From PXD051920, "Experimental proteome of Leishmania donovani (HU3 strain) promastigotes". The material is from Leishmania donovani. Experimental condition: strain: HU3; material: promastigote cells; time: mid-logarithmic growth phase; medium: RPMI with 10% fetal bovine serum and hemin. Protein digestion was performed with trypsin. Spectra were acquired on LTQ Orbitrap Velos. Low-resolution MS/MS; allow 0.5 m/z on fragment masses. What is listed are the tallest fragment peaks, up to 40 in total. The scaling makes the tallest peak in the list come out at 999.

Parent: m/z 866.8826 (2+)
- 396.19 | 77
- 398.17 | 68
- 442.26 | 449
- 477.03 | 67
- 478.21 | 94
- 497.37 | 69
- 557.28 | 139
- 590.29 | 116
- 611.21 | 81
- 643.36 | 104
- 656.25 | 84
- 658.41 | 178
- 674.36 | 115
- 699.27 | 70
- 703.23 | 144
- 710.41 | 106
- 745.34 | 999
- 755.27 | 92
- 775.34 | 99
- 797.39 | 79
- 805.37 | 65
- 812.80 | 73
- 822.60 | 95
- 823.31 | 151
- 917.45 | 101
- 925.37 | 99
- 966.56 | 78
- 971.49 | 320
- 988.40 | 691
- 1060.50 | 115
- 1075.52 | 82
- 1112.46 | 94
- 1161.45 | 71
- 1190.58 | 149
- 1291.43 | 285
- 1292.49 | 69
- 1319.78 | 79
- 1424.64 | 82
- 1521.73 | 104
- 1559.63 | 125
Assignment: SYYEMANESTDPAVR
Chance of being right: 0.99
Elemental formula: C73H109N19O28S
Calculated mass: 1731.7410 Da
Error: +5.6 ppm
Bonds covered: 8 of 14
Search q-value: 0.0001
Neutral mass: 1731.751 Da
Fragment ions: b3-H2O 396.19, y4 442.26, y5 557.28, b5-H2O 656.25, y6 658.41, b5 674.36, y7 745.34, y14 2+ 823.31, y9-NH3 971.49, y9 or b8 988.40, b9 1075.52, y11 1190.58, b11 1291.43, b11 isotope 1292.49, y12 1319.78